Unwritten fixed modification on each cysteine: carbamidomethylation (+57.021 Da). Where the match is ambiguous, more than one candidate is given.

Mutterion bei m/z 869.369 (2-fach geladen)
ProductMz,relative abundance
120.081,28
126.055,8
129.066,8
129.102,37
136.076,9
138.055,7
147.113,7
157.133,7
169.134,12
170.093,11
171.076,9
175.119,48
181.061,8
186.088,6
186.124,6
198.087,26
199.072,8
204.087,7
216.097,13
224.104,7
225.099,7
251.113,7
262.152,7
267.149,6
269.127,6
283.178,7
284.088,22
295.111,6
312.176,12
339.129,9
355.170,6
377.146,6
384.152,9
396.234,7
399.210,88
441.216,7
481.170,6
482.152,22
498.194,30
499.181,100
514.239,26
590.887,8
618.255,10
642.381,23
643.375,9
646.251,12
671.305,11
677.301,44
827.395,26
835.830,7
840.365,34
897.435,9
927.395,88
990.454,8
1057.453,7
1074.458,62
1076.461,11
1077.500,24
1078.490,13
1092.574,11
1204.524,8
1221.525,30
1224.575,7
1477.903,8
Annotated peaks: y1 +R 175.119, y2 +H 312.176, y3 +S 399.210, y4 +D 514.239, y5 +Y 677.301, y6 +Y 840.365, y7 +S 927.395, y8 +F 1074.458, y9 +F 1221.525, b2 +QS 216.097, y8-NH3 1057.453, y9-NH3 1204.524, b2-H2O 198.087, b2-NH3 199.072, b3-H2O 269.127, b4-NH3 384.152, b5-H2O 498.194, b5-NH3 499.181, b6-NH3 646.251, int. AN 186.088, int. SH 225.099, int. NDF 377.146, imm. F 120.081, imm. Y 136.076
ID: QSANDFFSYYDSHR picked at isotope +1 (confidence 0.90)
Formula: C77H101N21O26 | Calculated mass: 1735.7227 Da | Intensity explained: 62% | Backbone bonds with an ion: 10 of 13 | Taxon: Homo sapiens | Observed mass: 1736.723 Da (M+1 peak)

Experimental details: Source species: Homo sapiens. Protease: trypsin. Ion dissociation was performed by HCD.